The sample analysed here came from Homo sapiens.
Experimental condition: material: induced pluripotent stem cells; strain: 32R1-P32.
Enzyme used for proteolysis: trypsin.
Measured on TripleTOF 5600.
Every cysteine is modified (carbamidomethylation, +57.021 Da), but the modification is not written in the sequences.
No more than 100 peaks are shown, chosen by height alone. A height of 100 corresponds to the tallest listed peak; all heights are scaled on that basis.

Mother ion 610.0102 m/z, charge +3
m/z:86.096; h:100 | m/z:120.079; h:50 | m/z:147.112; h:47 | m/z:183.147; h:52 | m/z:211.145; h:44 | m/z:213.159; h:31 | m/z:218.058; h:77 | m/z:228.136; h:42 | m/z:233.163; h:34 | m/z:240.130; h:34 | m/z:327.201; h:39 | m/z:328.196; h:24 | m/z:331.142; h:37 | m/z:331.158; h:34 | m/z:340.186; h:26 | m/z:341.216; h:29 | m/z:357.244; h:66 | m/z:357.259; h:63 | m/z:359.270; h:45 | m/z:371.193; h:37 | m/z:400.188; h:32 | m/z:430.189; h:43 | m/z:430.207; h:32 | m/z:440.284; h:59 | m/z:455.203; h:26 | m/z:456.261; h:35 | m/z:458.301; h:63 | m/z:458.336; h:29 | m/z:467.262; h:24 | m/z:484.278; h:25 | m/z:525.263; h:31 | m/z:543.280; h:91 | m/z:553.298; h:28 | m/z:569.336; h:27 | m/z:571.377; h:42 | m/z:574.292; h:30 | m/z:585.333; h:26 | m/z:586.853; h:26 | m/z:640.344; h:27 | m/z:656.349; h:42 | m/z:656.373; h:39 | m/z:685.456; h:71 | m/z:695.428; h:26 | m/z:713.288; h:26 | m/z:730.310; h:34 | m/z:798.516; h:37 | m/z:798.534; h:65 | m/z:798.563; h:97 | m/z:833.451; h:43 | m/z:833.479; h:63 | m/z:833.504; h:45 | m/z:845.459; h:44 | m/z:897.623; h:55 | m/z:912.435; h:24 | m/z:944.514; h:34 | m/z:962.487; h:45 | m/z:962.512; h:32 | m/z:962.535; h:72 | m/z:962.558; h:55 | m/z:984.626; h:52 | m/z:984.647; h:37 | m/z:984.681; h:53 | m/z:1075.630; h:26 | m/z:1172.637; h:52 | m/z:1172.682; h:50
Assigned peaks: 147.112: y1; 357.244: y3; 458.301: y4; 571.377: y5; 833.479: y7; 962.512: y8; 1172.637: y10; 430.189: b4; 543.280: b5; 656.373: b6; 440.284: y4-H2O; 944.514: y8-H2O; 525.263: b5-H2O; 340.186: internal PIE; 371.193: internal QEL; 86.096: immonium L/I; 120.079: immonium F
Candidate: ATQELIPIEDFITPLK (confidence 99%)
Molecular formula: C85H138N18O26; Intensity explained: 31%; Source protein: Large ribosomal subunit protein mL40 (MRPL40, Q9NQ50); Position in protein: 78-93